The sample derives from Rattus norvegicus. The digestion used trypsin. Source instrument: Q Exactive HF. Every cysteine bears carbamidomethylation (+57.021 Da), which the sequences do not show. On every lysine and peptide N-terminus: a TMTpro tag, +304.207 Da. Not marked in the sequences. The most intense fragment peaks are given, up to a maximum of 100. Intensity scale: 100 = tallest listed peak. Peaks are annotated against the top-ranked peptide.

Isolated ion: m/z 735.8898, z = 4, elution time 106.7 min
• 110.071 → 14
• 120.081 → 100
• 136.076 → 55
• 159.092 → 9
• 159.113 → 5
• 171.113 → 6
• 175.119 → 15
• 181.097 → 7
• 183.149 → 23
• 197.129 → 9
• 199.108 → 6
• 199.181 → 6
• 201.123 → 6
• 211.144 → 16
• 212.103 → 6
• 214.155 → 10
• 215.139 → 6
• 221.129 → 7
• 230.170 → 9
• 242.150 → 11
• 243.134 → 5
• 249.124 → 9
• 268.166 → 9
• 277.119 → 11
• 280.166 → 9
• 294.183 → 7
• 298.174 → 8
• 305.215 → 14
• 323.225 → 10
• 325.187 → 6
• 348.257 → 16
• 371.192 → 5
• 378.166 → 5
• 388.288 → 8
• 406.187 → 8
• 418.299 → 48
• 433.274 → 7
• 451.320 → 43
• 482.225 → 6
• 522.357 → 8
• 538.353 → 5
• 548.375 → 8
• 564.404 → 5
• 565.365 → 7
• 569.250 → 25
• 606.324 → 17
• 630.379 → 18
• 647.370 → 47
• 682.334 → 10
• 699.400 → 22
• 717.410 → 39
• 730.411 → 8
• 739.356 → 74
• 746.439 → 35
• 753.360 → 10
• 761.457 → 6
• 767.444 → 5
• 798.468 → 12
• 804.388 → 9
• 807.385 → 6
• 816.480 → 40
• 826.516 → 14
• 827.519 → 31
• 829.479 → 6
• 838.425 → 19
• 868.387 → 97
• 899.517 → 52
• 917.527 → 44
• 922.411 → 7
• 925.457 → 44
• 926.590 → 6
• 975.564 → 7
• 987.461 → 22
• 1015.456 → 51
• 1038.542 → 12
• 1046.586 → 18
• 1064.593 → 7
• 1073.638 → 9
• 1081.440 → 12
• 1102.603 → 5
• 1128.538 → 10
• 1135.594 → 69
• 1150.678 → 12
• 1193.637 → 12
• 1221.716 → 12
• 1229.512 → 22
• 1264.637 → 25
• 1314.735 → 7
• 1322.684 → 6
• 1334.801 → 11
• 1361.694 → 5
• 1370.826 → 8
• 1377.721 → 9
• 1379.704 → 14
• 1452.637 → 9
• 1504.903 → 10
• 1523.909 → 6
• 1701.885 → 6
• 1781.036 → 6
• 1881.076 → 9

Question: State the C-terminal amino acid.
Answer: R = arginine.

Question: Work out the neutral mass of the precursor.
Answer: 2939.530 Da, the result of (m/z minus 1.00728) times 4.

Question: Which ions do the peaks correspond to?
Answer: 175.12 = y(1), 406.19 = y(3), 569.25 = y(4), 682.33 = y(5), 739.36 = y(6), 838.43 = y(7), 925.46 = y(8), 1038.54 = y(9), 1135.59 = y(10), 1264.64 = y(11), 1377.72 = y(12), 418.30 = b(1), 630.38 = b(3), 717.41 = b(4), 816.48 = b(5), 917.53 = b(6), 1064.59 = b(7), 1193.64 = b(8), 1322.68 = b(9), 1379.70 = b(10), 699.40 = b(4)-H2O, 798.47 = b(5)-H2O, 899.52 = b(6)-H2O, 1046.59 = b(7)-H2O, 1361.69 = b(10)-H2O, 171.11 = internal GI, 183.15 = internal PL-CO, 201.12 = internal VT, 211.14 = internal PL, 215.14 = internal IE-CO, 221.13 = internal TF-CO, 242.15 = internal GAL, 243.13 = internal IE, 249.12 = internal TF, 277.12 = internal FE, 280.17 = internal PLS-H2O, 298.17 = internal PLS, 371.19 = internal EGAL, 378.17 = internal TFE, 120.08 = immonium F, 136.08 = immonium Y, 305.22 = whole tag

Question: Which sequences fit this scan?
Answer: LPDSVTFEEGALIEPLSVGIYACR
Confidence in the match: very strong

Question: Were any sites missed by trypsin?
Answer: Missed cleavages: none.

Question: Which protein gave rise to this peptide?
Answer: Sorbitol dehydrogenase (Sord, P27867), residues 143 to 166.

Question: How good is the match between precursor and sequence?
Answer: Since the calculated m/z is 735.8892, the error works out to +0.9 ppm.

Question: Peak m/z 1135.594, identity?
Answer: The ion observed at m/z 1135.594 is y(10). It represents the last 10 residues (PLSVGIYACR), charge 1+.